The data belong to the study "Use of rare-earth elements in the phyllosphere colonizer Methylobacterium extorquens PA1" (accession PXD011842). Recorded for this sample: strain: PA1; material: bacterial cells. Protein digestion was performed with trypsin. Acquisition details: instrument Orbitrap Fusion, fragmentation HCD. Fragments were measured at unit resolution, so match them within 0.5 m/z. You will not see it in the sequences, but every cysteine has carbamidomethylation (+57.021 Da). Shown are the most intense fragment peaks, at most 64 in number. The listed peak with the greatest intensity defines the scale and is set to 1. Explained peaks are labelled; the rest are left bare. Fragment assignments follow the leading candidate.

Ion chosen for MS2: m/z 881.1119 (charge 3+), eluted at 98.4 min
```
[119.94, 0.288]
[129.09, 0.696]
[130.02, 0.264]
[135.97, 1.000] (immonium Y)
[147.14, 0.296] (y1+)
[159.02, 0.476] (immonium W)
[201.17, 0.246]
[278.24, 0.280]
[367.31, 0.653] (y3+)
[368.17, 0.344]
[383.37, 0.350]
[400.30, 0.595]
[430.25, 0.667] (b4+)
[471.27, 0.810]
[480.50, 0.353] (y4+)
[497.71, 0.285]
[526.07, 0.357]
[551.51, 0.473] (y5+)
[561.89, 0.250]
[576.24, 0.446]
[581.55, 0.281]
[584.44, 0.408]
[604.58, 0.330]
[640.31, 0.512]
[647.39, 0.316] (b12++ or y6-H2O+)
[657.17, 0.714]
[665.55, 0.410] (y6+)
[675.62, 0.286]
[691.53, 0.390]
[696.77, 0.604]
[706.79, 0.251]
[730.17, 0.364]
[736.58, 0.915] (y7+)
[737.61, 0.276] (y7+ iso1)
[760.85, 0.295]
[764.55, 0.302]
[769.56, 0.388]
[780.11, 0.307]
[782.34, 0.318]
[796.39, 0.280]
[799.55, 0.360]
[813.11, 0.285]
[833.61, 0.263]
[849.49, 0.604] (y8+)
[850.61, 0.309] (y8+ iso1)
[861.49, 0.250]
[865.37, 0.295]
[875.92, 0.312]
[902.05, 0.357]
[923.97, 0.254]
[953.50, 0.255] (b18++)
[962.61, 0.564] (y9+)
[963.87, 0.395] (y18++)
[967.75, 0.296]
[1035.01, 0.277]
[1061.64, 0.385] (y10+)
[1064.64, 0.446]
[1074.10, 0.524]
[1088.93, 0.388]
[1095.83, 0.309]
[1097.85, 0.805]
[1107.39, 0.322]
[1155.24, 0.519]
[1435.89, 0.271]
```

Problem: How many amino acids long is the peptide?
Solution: Residues: 25.

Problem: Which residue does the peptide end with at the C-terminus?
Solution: That is lysine (K).

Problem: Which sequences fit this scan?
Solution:
1) KVMAPMGGYGDWEGTVLLANALGYK [99%]